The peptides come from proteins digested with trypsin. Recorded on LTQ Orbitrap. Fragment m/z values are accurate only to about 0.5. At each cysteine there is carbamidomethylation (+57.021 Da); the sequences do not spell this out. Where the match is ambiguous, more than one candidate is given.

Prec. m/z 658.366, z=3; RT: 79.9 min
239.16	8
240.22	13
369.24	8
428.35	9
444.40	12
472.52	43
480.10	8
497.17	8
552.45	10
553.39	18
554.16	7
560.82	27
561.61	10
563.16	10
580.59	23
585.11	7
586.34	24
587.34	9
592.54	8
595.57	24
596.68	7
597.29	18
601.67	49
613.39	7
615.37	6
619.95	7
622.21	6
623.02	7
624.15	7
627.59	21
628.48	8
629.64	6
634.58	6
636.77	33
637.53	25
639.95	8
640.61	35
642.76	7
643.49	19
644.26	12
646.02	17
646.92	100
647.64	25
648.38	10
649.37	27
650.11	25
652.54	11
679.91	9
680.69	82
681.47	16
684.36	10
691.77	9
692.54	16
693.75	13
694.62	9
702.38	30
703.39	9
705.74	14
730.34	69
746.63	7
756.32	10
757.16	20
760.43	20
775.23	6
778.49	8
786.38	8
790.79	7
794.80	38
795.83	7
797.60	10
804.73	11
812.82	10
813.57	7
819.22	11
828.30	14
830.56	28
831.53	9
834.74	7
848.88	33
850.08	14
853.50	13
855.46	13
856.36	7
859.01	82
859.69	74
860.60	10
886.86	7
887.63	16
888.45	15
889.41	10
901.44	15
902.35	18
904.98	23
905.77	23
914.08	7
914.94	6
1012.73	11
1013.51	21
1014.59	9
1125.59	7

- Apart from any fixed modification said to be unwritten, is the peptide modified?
  Modifications to report: none.

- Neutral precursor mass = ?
  1972.076 Da. Working: subtract the proton mass 1.00728 from the m/z, then multiply by 3.

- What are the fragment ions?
  859.01: y15²⁺
680.69: y12²⁺
730.34: y13²⁺
472.52: y8²⁺
794.80: y14²⁺
636.77: y11²⁺ or b11²⁺
702.38: y6
830.56: y7
580.59: y10²⁺
597.29: b5-NH3
901.44: b8
444.40: y4
652.54: p-H2O³⁺
684.36: b6-NH3 or y6-H2O
831.53: y7 isotope
703.39: y6 isotope
497.17: b4-H2O
239.16: b2-H2O
369.24: b3-NH3
1125.59: b10-H2O

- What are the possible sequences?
    QKEEVSISELKEELAIK [almost certain, 99%]